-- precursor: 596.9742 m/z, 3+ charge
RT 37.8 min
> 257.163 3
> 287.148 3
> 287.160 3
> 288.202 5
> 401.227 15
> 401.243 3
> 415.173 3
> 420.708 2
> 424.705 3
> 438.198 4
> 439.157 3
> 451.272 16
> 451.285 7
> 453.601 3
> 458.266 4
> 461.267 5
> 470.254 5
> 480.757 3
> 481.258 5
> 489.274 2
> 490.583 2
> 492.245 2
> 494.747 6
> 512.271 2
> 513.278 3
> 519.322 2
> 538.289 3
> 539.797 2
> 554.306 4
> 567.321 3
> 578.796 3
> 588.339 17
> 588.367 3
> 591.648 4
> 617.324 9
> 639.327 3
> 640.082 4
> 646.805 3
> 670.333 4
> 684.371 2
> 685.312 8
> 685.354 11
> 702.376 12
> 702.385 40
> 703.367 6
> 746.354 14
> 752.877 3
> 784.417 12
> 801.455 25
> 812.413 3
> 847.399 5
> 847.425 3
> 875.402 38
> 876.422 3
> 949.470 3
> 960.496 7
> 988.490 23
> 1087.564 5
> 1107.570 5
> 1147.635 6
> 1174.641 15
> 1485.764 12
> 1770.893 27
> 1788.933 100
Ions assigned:
- b2-NH3, 287.148
- y2, 288.202
- b3, 401.227
- b7++, 438.198
- y3, 451.272
- b8++, 494.747
- y8-H2O++, 513.278
- y4, 588.339
- PTDEEL internal, 685.312
- y5-NH3, 685.354
- y5, 702.376
- b6, 746.354
- y6-NH3, 784.417
- y6, 801.455
- y13-H2O++, 812.413
- a7, 847.399
- b7, 875.402
- b8, 988.490
- b9, 1087.564
- y12, 1485.764
- precursor, 1788.933
Putative peptide: FRPTDEELVNHYLR (99%)
Formula: C80H121N23O24; Calculated monoisotopic mass: 1787.8955 Da; Precursor error: +3.0 ppm; Intensity explained: 60%; Backbone bonds with an ion: 9 of 13; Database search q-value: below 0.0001

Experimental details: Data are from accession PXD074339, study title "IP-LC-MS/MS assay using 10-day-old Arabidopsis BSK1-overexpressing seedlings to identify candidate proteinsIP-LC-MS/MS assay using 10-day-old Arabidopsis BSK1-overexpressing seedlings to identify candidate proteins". Derived from Arabidopsis thaliana. Sample conditions: material: seedlings; time: 10 days; extract: anti-GFP immunoprecipitation. The enzyme used for digestion was trypsin. The instrument in this experiment was timsTOF Pro; ions were fragmented by CID.